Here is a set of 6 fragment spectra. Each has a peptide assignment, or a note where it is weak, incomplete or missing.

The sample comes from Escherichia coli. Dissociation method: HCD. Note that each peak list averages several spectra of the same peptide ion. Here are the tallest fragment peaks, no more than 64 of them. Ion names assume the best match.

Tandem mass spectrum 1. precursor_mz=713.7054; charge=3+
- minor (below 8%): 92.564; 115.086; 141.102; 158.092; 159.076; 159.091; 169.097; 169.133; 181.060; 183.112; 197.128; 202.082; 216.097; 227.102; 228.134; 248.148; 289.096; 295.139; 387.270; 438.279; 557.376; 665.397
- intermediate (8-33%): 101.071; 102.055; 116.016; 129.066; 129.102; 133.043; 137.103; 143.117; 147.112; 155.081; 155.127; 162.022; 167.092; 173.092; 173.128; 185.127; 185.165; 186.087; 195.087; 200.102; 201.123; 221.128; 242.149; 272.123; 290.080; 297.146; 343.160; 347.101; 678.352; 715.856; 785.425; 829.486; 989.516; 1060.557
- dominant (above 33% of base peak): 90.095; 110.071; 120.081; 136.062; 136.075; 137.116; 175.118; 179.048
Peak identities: 175.118 -> y_1 +R | 387.270 -> y_3 +IV | 557.376 -> y_5 +AV | 829.486 -> y_8 +GSQ | 989.516 -> y_9 +C[+57.0215] | 1060.557 -> y_10 +A | 158.092 -> y_1-NH3 | 101.071 -> a_1 | 242.149 -> internal-AVA | 272.123 -> internal-AEA | 289.096 -> internal-AC[+57.0215]G | 102.055 -> imm E | 120.081 -> imm F | 133.043 -> imm C(cam) | 136.075 -> imm Y
Candidate: QFAAYKAVAEAC[+57.0215]GSQAVIVR
Assignment confidence: highly likely
Bonds covered: 6 of 19

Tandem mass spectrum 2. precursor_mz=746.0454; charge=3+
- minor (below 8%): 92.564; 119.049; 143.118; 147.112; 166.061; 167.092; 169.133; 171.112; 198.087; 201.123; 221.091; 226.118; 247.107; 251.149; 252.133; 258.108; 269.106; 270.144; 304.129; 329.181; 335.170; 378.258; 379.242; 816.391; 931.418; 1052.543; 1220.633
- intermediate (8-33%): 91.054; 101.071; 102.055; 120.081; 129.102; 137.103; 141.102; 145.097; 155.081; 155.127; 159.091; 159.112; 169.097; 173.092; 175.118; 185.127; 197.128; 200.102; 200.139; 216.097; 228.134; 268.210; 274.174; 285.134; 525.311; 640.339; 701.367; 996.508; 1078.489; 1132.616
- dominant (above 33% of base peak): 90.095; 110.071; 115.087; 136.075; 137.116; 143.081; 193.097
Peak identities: 155.127 -> y_1 +K[+8.0142] | 268.210 -> y_2 +L | 525.311 -> y_4 +EQ | 640.339 -> y_5 +D | 996.508 -> y_9 | 1132.616 -> y_10 +K[+8.0142] | 143.081 -> b_2 +AA | 200.102 -> b_3 +G | 137.116 -> y_1-H2O | 378.258 -> y_3-H2O | 379.242 -> y_3-NH3 | 115.087 -> a_2 | 185.127 -> internal-AL | 193.097 -> internal-GY-CO | 198.087 -> internal-TN-H2O | 200.139 -> internal-NI-CO | 216.097 -> internal-TN | 221.091 -> internal-GY | 228.134 -> internal-NI | 258.108 -> internal-EQ | 274.174 -> internal-HK[+8.0142] | 285.134 -> internal-FH | 329.181 -> internal-TNI | 101.071 -> imm Q | 102.055 -> imm E | 110.071 -> imm H | 120.081 -> imm F | 136.075 -> imm Y
Candidate: AAGYTNIEFHK[+8.0142]GALDDEQLK[+8.0142]
Assignment confidence: highly likely
Bonds covered: 8 of 19

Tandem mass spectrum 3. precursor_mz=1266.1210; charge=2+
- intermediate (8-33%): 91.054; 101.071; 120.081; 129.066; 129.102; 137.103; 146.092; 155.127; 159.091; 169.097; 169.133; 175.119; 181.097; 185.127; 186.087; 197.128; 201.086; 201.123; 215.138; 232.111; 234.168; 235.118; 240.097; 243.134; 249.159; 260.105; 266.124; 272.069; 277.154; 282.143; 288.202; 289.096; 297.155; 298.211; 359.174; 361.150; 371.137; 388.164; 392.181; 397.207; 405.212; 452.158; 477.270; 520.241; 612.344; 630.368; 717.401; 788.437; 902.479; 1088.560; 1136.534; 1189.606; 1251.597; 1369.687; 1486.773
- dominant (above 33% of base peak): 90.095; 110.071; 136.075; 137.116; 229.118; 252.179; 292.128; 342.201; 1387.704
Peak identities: 229.118 -> b_2 +ID | 342.201 -> b_3 +L | 129.102 -> y_1-H2O | 1369.687 -> y_11-NH3 | 201.123 -> a_2 | 101.071 -> imm Q | 136.075 -> imm Y | 159.091 -> imm W
Candidate: IDLY[+57.0215]QC[+57.0215]VVPTTWNASPR[+57.0215]D[+57.0215]PK
Assignment confidence: about even

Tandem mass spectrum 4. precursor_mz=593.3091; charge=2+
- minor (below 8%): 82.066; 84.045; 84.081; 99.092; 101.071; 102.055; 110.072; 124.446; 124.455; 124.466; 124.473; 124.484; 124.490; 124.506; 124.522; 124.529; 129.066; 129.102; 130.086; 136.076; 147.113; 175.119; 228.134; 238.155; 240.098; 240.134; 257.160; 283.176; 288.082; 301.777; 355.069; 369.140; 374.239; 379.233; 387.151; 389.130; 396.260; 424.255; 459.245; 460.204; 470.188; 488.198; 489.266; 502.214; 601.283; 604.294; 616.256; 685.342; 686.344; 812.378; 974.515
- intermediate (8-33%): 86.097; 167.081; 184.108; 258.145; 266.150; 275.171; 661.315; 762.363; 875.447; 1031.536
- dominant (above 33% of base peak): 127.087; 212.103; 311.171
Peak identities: 147.113 -> y_1 +K | 275.171 -> y_2 +Q | 374.239 -> y_3 +V | 489.266 -> y_4 +D | 604.294 -> y_5 +D | 661.315 -> y_6 +G | 762.363 -> y_7 +T | 875.447 -> y_8 +I | 974.515 -> y_9 +V | 1031.536 -> y_10 +G | 212.103 -> b_2 +[+57.0215]-PG | 311.171 -> b_3 +V | 424.255 -> b_4 +I | 812.378 -> b_8 | 129.102 -> y_1-H2O | 130.086 -> y_1-NH3 | 257.160 -> y_2-H2O | 258.145 -> y_2-NH3 | 127.087 -> a_1 | 184.108 -> a_2 | 283.176 -> a_3 | 396.260 -> a_4 | 228.134 -> internal-VQ | 288.082 -> internal-GDD | 387.151 -> internal-GDDV | 389.130 -> internal-TGDD | 84.045 -> imm Q-NH3 | 84.081 -> imm K-NH3 | 86.097 -> imm L/I | 101.071 -> imm Q
Candidate: [+57.0215]-PGVITGDDVQK
Assignment confidence: almost certain
Bonds covered: 10 of 10

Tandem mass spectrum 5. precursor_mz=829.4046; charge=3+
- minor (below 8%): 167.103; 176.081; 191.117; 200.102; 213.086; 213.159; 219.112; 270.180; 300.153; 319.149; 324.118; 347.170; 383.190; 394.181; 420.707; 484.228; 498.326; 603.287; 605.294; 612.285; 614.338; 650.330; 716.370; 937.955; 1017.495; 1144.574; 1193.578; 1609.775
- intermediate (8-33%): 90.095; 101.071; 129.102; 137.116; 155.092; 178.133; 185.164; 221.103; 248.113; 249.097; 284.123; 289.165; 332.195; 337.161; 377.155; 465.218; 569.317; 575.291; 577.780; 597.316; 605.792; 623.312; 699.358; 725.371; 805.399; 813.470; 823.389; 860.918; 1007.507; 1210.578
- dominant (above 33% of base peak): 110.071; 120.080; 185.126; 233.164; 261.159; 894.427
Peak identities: 347.170 -> y_2 +DR[+57.0215] | 261.159 -> b_2 +IF | 332.195 -> b_3 +A | 597.316 -> b_5 +QH | 725.371 -> b_6 +Q | 805.399 -> b_7-NH3 | 233.164 -> a_2 | 569.317 -> a_5 | 284.123 -> internal-PDA | 337.161 -> internal-AQH | 383.190 -> internal-PDAV | 394.181 -> internal-QHQ | 465.218 -> internal-AQHQ | 484.228 -> internal-FAQH | 101.071 -> imm Q | 110.071 -> imm H | 120.080 -> imm F
Candidate: IFAQHQPDAVM[+57.0215]HLAAESHVDR[+57.0215]
Assignment confidence: about even
Competing matches: IFAQHQPDAVMH[+57.0215]LAAESHVDR[+57.0215] - less likely; IFAQHQPDAVMHLAAESH[+57.0215]VDR[+57.0215] - less likely
The site of the modification is ambiguous.

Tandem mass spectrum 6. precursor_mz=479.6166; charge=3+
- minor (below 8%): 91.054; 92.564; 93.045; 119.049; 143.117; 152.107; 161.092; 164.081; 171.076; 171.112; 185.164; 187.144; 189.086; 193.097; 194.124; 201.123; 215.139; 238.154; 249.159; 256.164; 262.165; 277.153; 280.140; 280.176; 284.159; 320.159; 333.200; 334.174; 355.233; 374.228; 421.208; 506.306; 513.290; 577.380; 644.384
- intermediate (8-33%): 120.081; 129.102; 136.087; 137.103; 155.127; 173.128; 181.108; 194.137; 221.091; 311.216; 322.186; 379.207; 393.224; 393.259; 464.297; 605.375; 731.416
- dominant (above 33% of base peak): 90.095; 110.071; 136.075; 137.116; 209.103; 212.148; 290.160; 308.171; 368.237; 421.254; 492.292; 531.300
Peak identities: 155.127 -> y_1 +K[+8.0142] | 212.148 -> y_2 +G | 311.216 -> y_3 +V | 368.237 -> y_4 +G | 531.300 -> y_5 +Y | 644.384 -> y_6 +I | 731.416 -> y_7 +S | 209.103 -> b_2 +HA | 308.171 -> b_3 +V | 421.254 -> b_4 +I | 492.292 -> b_5 +A | 605.375 -> b_6 +L | 137.116 -> y_1-H2O | 194.137 -> y_2-H2O | 290.160 -> b_3-H2O | 181.108 -> a_2 | 280.176 -> a_3 | 393.259 -> a_4 | 464.297 -> a_5 | 577.380 -> a_6 | 143.117 -> internal-AV-CO | 161.092 -> internal-TS-CO | 171.076 -> internal-TS-H2O | 171.112 -> internal-AV | 173.128 -> internal-SI-CO | 187.144 -> internal-LT-CO | 189.086 -> internal-TS | 193.097 -> internal-YG-CO | 201.123 -> internal-SI | 215.139 -> internal-LT | 221.091 -> internal-YG | 249.159 -> internal-IY-CO | 277.153 -> internal-IY | 320.159 -> internal-YGV | 334.174 -> internal-IYG | 355.233 -> internal-AVIA | 421.208 -> internal-SIYG | 110.071 -> imm H | 136.075 -> imm Y
Candidate: HAVIALTSIYGVGK[+8.0142]
Assignment confidence: almost certain
Bonds covered: 12 of 13